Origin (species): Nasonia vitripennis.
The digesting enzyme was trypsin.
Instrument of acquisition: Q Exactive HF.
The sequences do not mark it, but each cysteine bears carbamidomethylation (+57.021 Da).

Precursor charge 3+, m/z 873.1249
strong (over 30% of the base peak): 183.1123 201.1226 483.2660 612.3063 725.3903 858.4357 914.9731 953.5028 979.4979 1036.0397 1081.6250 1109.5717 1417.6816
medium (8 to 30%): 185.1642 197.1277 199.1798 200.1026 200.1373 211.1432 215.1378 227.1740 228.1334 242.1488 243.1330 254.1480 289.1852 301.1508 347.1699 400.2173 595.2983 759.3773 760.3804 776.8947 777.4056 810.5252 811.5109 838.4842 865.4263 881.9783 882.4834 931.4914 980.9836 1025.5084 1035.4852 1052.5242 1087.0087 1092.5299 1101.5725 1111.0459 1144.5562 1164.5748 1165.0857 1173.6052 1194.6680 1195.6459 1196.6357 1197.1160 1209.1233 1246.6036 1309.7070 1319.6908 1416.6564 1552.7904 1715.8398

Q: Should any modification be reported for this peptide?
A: The answer is no.

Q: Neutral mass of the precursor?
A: It comes to 2616.353 Da, via (m/z − 1.00728) × 3.

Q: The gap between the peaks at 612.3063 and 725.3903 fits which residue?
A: The step is 113.0840; leucine or isoleucine (L/I) has residue mass 113.0841 and matches it.

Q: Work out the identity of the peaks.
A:
- b2-H2O, 183.1123
- int(LL-CO), 199.1798
- int(AQ), 200.1026
- b2, 201.1226
- int(LE-CO), 215.1378
- int(LL), 227.1740
- int(LE), 243.1330
- b3-H2O, 254.1480
- int(TAQ), 301.1508
- int(AQF), 347.1699
- b4, 400.2173
- y5, 483.2660
- y6, 612.3063
- y7, 725.3903
- y14++, 776.8947
- y8, 838.4842
- y15++, 858.4357
- y16++, 914.9731
- y9, 953.5028
- y17++, 979.4979
- y18++, 1036.0397
- y19++, 1109.5717
- b21-H2O++, 1164.5748
- b21-NH3++, 1165.0857
- b21++, 1173.6052
- y11, 1194.6680
- y21++, 1209.1233
- y12, 1309.7070
- y14, 1552.7904
- y15, 1715.8398

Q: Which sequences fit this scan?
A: VTAQFLELYNEDLKDLLEPGGPR, 99%

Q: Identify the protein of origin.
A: Kinesin motor domain-containing protein (A0A7M7HCU0), residues 141 to 163 (not unique: other genes encoding it, 6).

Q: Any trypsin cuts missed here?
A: 1, located after K14.